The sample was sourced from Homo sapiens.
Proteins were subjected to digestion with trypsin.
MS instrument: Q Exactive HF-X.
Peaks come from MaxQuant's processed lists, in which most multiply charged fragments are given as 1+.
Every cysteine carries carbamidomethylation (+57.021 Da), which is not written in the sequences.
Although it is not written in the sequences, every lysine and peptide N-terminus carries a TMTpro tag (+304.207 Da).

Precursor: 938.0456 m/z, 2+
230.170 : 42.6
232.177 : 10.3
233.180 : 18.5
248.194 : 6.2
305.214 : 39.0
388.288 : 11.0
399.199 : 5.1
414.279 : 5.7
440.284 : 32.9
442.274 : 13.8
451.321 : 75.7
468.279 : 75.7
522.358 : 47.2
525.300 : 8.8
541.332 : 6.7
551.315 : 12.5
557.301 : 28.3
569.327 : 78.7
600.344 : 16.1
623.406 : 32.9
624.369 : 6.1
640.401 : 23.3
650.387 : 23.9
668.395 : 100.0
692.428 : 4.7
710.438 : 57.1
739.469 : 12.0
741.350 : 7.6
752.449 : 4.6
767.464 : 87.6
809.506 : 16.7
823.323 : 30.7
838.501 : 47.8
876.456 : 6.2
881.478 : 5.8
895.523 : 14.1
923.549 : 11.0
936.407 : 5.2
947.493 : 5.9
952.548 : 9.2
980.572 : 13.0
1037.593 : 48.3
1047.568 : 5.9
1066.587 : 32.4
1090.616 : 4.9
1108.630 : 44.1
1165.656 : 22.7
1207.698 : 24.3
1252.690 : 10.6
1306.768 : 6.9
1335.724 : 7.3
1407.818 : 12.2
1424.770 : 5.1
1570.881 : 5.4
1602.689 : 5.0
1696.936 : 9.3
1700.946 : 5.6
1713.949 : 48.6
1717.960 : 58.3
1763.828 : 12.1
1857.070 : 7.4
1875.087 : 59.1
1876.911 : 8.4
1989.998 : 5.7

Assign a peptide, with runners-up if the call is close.
YTVVAGGNVSTAK
Conf.: secure

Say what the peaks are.
668.395 b3 | 767.464 b4 | 569.327 b2 | 451.321 y1 | 468.279 b1 | 1875.087 parent | 710.438 y4 | 1037.593 y8 | 838.501 b5 | 522.358 y2 | 1108.630 y9 | 305.214 cleaved tag | 623.406 y3 | 440.284 a1 | 1066.587 b8 | 1207.698 y10 | 650.387 b3-H2O | 640.401 a3 | 1165.656 b9 | 809.506 y5 | 895.523 b6 | 980.572 y7 | 551.315 b2-H2O | 1407.818 y12 | 739.469 a4 | 923.549 y6 | 1252.690 b10 | 952.548 b7 | 1335.724 b11-H2O | 1306.768 y11 | 541.332 a2 | 1424.770 b12 | 1090.616 y9-H2O | 692.428 y4-H2O

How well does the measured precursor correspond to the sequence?
Calculated m/z 938.0452 implies an error of +0.4 ppm.

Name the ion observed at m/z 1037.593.
The m/z 1037.593 peak is y8, meaning the last 8 residues (GGNVSTAK), charge 1+.

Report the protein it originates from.
Titin (TTN, Q8WZ42), residues 3127 to 3139.